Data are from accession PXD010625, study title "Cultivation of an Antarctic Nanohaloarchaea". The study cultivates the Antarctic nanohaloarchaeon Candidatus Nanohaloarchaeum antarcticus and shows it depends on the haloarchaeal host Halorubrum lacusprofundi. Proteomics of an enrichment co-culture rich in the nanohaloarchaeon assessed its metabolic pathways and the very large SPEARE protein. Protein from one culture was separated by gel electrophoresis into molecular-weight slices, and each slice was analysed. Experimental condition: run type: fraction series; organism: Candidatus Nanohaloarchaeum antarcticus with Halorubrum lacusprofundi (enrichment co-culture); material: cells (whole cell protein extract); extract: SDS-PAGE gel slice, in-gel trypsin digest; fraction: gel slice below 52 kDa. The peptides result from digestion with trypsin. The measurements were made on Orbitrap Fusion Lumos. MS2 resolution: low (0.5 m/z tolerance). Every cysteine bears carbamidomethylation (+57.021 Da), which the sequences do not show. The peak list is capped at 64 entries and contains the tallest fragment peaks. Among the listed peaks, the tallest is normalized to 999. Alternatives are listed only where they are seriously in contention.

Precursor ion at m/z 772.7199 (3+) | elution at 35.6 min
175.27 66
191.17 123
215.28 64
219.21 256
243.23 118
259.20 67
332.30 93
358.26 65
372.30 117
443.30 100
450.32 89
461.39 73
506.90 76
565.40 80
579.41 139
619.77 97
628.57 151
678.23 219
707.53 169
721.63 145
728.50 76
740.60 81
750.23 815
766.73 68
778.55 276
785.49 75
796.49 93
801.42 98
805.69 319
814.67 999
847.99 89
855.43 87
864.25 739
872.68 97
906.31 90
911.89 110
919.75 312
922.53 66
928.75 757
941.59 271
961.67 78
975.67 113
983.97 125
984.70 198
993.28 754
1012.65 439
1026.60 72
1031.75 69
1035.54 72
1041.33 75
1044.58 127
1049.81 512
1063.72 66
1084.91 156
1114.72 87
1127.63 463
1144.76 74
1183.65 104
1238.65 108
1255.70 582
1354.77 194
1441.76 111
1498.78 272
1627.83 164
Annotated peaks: y1 175.27, a2 191.17, b2 219.21, b3 332.30, b4-H2O 443.30, y3 450.32, b4 461.39, y8^2 506.90, y4 579.41, y10^2 628.57, y11^2 678.23, y5 707.53, y12^2 721.63, y13^2 750.23, precursor-H2O^3 766.73, y6 778.55, b15-H2O^2 796.49, b7-NH3 801.42, b15^2 805.69, y14^2 814.67, y15^2 864.25, y16-H2O^2 919.75, y16^2 928.75, y7 941.59, y17^2 993.28, y8 1012.65, y18^2 1049.81, y19^2 1084.91, y9 1127.63, y10-NH3 1238.65, y10 1255.70, y11 1354.77, y12 1441.76, y13 1498.78, y14 1627.83
Ranked matches:
#1 FALEEVEGSVQDAYAKEFKR (confidence 0.99)
PTMs: none
Backbone bonds with an ion: 18 of 19
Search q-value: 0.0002
Observed mass: 2315.138 Da
Residues whose order the peaks leave open: F18-K19